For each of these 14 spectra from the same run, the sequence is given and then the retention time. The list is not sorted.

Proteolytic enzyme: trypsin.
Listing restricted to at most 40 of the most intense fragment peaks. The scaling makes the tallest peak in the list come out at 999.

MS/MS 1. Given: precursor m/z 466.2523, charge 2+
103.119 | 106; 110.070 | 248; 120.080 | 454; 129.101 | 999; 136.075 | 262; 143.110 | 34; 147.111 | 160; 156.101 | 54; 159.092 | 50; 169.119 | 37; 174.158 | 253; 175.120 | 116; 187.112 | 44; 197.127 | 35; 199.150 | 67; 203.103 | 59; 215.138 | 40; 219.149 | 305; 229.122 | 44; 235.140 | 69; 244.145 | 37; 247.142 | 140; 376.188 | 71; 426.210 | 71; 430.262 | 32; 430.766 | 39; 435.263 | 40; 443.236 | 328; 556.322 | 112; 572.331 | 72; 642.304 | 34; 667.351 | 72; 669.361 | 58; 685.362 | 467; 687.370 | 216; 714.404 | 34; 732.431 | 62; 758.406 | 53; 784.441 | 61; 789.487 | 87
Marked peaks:
| m/z | ion |
|---|---|
| 175.120 | y1 +R |
| 443.236 | y4 +PGN |
| 556.322 | y5 +I |
| 685.362 | y6 +E |
| 784.441 | y7 +V |
| 247.142 | b2 +FV |
| 376.188 | b3 +E |
| 426.210 | y4-NH3 |
| 667.351 | y6-H2O |
| 219.149 | a2 |
| 120.080 | immonium F |
Leading candidate: FVEIPGNR [firm, 99%]
RT (min): 16.3

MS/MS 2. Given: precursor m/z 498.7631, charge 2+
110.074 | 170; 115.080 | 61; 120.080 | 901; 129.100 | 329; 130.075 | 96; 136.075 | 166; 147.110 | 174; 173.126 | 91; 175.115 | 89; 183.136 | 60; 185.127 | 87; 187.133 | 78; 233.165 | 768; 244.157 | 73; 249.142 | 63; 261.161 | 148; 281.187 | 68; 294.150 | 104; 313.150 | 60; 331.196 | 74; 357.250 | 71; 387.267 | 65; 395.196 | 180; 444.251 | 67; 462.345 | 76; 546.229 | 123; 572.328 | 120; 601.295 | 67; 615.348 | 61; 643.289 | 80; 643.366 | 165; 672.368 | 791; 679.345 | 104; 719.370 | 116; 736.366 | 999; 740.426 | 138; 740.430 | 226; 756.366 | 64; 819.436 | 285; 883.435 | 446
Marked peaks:
| m/z | ion |
|---|---|
| 294.150 | y2 +M[+15.9949]K |
| 395.196 | y3 +T |
| 679.345 | y6 +GNI |
| 736.366 | y7 +G |
| 883.435 | y8 +F |
| 261.161 | b2 +LF |
| 331.196 | y3-CH4SO |
| 615.348 | y6-CH4SO |
| 672.368 | y7-CH4SO |
| 819.436 | y8-CH4SO |
| 233.165 | a2 |
| 120.080 | immonium F |
Leading candidate: LFGGNITM[+15.9949]K [firm, 99%]
RT (min): 15.8

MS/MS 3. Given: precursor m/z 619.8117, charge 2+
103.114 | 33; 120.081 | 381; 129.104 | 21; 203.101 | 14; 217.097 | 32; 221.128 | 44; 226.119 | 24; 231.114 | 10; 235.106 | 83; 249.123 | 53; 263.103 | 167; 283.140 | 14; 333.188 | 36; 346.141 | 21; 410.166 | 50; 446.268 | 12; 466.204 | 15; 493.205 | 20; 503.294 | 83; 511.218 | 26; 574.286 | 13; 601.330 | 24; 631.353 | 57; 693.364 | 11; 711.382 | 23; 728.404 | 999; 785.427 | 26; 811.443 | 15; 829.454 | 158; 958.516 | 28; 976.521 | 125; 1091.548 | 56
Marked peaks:
| m/z | ion |
|---|---|
| 333.188 | y3 +ASR |
| 446.268 | y4 +I |
| 503.294 | y5 +G |
| 631.353 | y6 +Q |
| 728.404 | y7 +P |
| 829.454 | y8 +T |
| 976.521 | y9 +F |
| 1091.548 | y10 +D |
| 263.103 | b2 +FD |
| 511.218 | b4 +FT |
| 711.382 | y7-NH3 |
| 811.443 | y8-H2O |
| 958.516 | y9-H2O |
| 493.205 | b4-H2O |
| 235.106 | a2 |
| 221.128 | internal FT-CO |
| 226.119 | internal PQ |
| 231.114 | internal FT-H2O |
| 249.123 | internal FT |
| 283.140 | internal PQG |
| 120.081 | immonium F |
Leading candidate: FDFTPQGIASR [firm, 99%]
RT (min): 38.6

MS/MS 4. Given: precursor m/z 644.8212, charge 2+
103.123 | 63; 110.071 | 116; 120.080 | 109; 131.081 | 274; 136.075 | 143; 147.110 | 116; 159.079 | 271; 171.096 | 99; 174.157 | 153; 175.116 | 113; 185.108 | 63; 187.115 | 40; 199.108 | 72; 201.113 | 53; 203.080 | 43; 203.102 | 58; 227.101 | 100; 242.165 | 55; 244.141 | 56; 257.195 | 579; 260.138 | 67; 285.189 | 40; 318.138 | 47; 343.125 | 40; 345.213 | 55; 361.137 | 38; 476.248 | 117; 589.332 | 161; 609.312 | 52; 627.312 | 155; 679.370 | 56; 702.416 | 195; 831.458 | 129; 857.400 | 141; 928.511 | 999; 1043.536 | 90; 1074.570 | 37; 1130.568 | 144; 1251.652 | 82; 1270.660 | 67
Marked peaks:
| m/z | ion |
|---|---|
| 175.116 | y1 +R |
| 476.248 | y4 +TAE |
| 589.332 | y5 +L |
| 702.416 | y6 +L |
| 831.458 | y7 +E |
| 928.511 | y8 +P |
| 1043.536 | y9 +D |
| 1130.568 | y10 +S |
| 159.079 | b2 +SA |
| 361.137 | b4 +SD |
| 343.125 | b4-H2O |
| 131.081 | a2 |
| 199.108 | internal PE-CO |
| 227.101 | internal PE |
Leading candidate: SASDPELLTAER [firm, 99%]
RT (min): 17.4

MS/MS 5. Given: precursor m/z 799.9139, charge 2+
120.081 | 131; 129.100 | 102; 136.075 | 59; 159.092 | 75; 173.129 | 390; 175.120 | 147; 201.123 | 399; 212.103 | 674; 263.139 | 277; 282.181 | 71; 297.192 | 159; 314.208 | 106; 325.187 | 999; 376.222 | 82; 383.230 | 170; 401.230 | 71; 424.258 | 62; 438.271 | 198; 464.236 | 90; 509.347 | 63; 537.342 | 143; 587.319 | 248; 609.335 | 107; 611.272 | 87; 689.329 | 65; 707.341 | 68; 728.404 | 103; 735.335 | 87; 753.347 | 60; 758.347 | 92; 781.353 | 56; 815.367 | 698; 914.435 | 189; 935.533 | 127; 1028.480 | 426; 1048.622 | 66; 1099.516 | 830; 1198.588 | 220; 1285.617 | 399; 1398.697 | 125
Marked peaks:
| m/z | ion |
|---|---|
| 175.120 | y1 +R |
| 611.272 | y5 |
| 758.347 | y6 +F |
| 815.367 | y7 +G |
| 914.435 | y8 +V |
| 1028.480 | y9 +N |
| 1099.516 | y10 +A |
| 1198.588 | y11 +V |
| 1285.617 | y12 +S |
| 1398.697 | y13 +L |
| 201.123 | b2 +SI |
| 314.208 | b3 +L |
| 383.230 | b4-H2O |
| 173.129 | a2 |
| 120.081 | immonium F |
Leading candidate: SILSVANVGFFSSDR [firm, 99%]
RT (min): 61.7

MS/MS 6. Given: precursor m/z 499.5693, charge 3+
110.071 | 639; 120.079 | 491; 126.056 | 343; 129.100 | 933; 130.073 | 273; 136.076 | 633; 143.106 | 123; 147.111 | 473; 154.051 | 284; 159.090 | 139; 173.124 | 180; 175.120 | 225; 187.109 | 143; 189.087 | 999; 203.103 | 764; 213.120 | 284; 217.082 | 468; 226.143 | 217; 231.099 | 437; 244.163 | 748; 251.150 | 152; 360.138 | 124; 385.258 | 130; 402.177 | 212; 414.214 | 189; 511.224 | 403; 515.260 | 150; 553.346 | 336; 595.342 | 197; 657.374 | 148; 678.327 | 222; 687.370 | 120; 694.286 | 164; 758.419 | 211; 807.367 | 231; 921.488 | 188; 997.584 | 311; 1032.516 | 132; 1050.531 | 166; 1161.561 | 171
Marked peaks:
| m/z | ion |
|---|---|
| 147.111 | y1 +K |
| 244.163 | y2 +P |
| 657.374 | y5 +YHI |
| 758.419 | y6 +T |
| 921.488 | y7 +Y |
| 1050.531 | y8 +E |
| 217.082 | b2 +SE |
| 1032.516 | y8-H2O |
| 1161.561 | y9-H2O |
| 189.087 | a2 |
| 360.138 | internal ETE |
| 402.177 | internal TYH |
| 414.214 | internal YHI |
| 515.260 | internal TYHI |
| 110.071 | immonium H |
| 136.076 | immonium Y |
Leading candidate: SETEEYTYHIPK [firm, 99%]
RT (min): 12.5

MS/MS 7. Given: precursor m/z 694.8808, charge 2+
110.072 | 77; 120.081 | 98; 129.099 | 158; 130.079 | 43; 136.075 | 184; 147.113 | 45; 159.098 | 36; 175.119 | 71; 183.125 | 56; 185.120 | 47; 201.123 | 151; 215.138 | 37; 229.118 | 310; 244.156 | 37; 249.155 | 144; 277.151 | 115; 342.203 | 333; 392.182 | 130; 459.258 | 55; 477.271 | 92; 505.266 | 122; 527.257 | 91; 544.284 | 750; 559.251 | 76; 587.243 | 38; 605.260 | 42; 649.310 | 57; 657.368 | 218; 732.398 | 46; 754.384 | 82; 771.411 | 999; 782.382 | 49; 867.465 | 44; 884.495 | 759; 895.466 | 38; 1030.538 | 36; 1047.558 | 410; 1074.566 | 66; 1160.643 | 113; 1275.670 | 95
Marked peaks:
| m/z | ion |
|---|---|
| 175.119 | y1 +R |
| 544.284 | y5 |
| 657.368 | y6 +L |
| 771.411 | y7 +N |
| 884.495 | y8 +I |
| 1047.558 | y9 +Y |
| 1160.643 | y10 +L |
| 1275.670 | y11 +D |
| 229.118 | b2 +ID |
| 342.203 | b3 +L |
| 505.266 | b4 +Y |
| 732.398 | b6 +IN |
| 527.257 | y5-NH3 |
| 754.384 | y7-NH3 |
| 867.465 | y8-NH3 |
| 1030.538 | y9-NH3 |
| 201.123 | a2 |
| 477.271 | a4 |
| 392.182 | internal DLY |
| 136.075 | immonium Y |
Leading candidate: IDLYINLPSANR [firm, 99%]
RT (min): 49.4

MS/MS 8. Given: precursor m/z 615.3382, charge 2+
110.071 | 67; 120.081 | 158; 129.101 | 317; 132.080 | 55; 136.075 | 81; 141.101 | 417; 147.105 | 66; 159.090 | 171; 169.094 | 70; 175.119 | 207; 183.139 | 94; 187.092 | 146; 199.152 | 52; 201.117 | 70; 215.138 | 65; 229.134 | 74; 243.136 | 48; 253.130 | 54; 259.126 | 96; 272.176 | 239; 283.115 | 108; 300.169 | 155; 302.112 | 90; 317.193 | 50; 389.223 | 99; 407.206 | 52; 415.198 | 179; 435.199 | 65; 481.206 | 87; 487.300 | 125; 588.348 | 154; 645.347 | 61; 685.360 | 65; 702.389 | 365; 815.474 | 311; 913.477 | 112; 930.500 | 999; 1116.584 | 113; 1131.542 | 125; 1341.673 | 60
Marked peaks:
| m/z | ion |
|---|---|
| 175.119 | y1 +R |
| 317.193 | y3 +AA |
| 487.300 | y5 +GI |
| 588.348 | y6 +T |
| 702.389 | y7 +N |
| 815.474 | y8 +L |
| 930.500 | y9 +D |
| 1116.584 | y10 +W |
| 300.169 | b2 +LW |
| 415.198 | b3 +D |
| 913.477 | b8 |
| 685.360 | y7-NH3 |
| 272.176 | a2 |
| 302.112 | internal WD |
| 159.090 | immonium W |
Leading candidate: LWDLNTGIAAR [firm, 99%]
RT (min): 44.2

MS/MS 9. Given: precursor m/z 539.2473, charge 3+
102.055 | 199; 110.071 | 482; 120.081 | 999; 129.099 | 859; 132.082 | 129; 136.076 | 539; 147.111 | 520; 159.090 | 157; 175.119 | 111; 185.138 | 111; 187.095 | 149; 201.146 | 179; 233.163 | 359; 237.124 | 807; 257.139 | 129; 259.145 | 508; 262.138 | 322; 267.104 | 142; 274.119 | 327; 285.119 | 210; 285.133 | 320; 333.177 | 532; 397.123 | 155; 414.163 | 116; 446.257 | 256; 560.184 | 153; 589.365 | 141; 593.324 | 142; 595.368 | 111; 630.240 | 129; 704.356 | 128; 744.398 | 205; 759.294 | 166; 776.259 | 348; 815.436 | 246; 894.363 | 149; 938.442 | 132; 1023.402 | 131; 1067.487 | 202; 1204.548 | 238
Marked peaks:
| m/z | ion |
|---|---|
| 147.111 | y1 +K |
| 262.138 | y2 +D |
| 333.177 | y3 +A |
| 446.257 | y4 +I |
| 593.324 | y5 +F |
| 938.442 | y8 +TDE |
| 1067.487 | y9 +E |
| 1204.548 | y10 +H |
| 894.363 | b7 |
| 1023.402 | b8 +E |
| 704.356 | y6-H2O |
| 237.124 | a2 |
| 257.139 | internal FH-CO |
| 285.133 | internal FH |
| 102.055 | immonium E |
| 110.071 | immonium H |
| 120.081 | immonium F |
| 136.076 | immonium Y |
Leading candidate: TYFHETDEFIADK [firm, 99%]
RT (min): 25.3

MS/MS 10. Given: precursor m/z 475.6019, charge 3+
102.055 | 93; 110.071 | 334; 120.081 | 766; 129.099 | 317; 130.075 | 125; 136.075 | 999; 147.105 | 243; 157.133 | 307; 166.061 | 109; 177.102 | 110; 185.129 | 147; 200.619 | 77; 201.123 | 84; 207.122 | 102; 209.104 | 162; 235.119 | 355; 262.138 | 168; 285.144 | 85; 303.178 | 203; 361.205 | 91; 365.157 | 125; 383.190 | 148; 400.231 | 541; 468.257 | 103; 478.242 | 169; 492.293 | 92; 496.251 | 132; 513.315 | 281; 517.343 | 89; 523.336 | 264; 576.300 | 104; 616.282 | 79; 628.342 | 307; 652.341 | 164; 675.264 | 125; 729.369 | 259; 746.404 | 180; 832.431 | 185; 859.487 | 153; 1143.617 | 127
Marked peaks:
| m/z | ion |
|---|---|
| 262.138 | y2 +DK |
| 361.205 | y3 +V |
| 576.300 | y5 +NT |
| 746.404 | y7 +GL |
| 859.487 | y8 +I |
| 1143.617 | y10 +HF |
| 185.129 | b2 +LA |
| 729.369 | y7-NH3 |
| 157.133 | a2 |
| 110.071 | immonium H |
| 120.081 | immonium F |
Leading candidate: LAPHFIGLNTVDK [firm, 99%]
Apparently also in the isolation window: AHSSIVGFDLPQR/3 at m/z 476.25, with b2 209.104, y2 303.178, y3 400.231, b5 496.251, y4 513.315, y5 628.342, b7 652.341, y7 832.431
RT (min): 30.0

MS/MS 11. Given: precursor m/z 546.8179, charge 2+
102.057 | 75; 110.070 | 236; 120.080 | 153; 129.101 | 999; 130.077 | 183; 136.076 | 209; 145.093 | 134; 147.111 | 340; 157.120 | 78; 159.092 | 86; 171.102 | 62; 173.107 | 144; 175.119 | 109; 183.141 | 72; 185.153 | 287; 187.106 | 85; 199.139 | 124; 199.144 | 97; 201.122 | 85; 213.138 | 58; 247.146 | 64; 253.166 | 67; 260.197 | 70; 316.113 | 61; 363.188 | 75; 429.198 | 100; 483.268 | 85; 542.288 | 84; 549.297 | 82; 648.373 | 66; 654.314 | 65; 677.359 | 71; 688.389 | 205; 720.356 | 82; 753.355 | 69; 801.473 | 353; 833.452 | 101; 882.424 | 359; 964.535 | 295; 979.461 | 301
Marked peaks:
| m/z | ion |
|---|---|
| 147.111 | y1 +K |
| 260.197 | y2 +L |
| 688.389 | y6 |
| 801.473 | y7 +I |
| 964.535 | y8 +Y |
| 720.356 | b6 |
| 129.101 | y1-H2O |
| 316.113 | internal GEE |
| 429.198 | internal IGEE |
| 102.057 | immonium E |
| 136.076 | immonium Y |
Leading candidate: KYIGEELLK [firm, 99%]
RT (min): 19.2

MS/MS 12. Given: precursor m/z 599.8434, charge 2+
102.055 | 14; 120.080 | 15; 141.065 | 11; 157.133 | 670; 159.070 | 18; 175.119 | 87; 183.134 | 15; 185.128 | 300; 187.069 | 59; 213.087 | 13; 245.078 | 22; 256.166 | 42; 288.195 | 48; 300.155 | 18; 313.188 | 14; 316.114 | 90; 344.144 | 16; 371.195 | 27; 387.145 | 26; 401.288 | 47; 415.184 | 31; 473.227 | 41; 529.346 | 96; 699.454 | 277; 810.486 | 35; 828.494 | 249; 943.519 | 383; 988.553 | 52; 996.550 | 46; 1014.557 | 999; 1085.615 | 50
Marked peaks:
| m/z | ion |
|---|---|
| 175.119 | y1 +R |
| 401.288 | y3 +IL |
| 529.346 | y4 +Q |
| 699.454 | y6 +VA |
| 828.494 | y7 +E |
| 943.519 | y8 +D |
| 1014.557 | y9 +A |
| 185.128 | b2 +AI |
| 256.166 | b3 +A |
| 371.195 | b4 +D |
| 810.486 | y7-H2O |
| 996.550 | y9-H2O |
| 157.133 | a2 |
| 187.069 | internal AD |
| 245.078 | internal DE |
| 300.155 | internal IAD |
| 313.188 | internal AQI |
| 316.114 | internal ADE |
| 344.144 | internal DEV |
| 415.184 | internal ADEV |
| 102.055 | immonium E |
Leading candidate: AIADEVAQILR [firm, 99%]
RT (min): 56.9

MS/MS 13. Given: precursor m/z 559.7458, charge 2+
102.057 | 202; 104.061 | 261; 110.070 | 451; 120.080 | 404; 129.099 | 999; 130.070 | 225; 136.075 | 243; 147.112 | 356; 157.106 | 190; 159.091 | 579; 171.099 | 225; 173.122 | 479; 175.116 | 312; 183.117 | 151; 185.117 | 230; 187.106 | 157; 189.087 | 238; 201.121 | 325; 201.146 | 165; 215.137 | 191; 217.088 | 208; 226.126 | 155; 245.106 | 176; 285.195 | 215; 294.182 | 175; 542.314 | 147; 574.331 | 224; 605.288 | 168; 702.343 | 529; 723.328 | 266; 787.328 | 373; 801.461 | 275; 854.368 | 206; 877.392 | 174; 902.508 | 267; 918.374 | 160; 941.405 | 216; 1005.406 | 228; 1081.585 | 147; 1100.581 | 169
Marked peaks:
| m/z | ion |
|---|---|
| 147.112 | y1 +K |
| 294.182 | y2 +F |
| 787.328 | y7 |
| 918.374 | y8 +M |
| 1005.406 | y9 +S |
| 201.121 | b2 +LS |
| 723.328 | y7-CH4SO |
| 854.368 | y8-CH4SO |
| 941.405 | y9-CH4SO |
| 120.080 | immonium F |
Leading candidate: LSMGM[+15.9949]SSDFK [firm, 99%]
RT (min): 13.6

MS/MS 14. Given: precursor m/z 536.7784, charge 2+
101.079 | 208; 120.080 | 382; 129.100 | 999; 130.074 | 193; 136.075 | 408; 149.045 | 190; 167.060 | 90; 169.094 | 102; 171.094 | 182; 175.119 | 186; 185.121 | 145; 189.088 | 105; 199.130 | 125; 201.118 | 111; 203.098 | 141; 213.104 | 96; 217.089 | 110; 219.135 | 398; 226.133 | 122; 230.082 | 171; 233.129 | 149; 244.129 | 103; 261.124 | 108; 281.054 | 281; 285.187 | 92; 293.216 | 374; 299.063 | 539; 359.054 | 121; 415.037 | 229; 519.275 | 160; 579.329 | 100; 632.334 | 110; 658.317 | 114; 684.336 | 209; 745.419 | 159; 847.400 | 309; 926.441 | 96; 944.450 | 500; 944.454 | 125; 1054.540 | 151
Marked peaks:
| m/z | ion |
|---|---|
| 684.336 | y5 |
| 847.400 | y6 +Y |
| 944.450 | y7 +P |
| 926.441 | b7 |
| 120.080 | immonium F |
| 136.075 | immonium Y |
Leading candidate: KPYFDQFK [firm, 98%]
RT (min): 13.7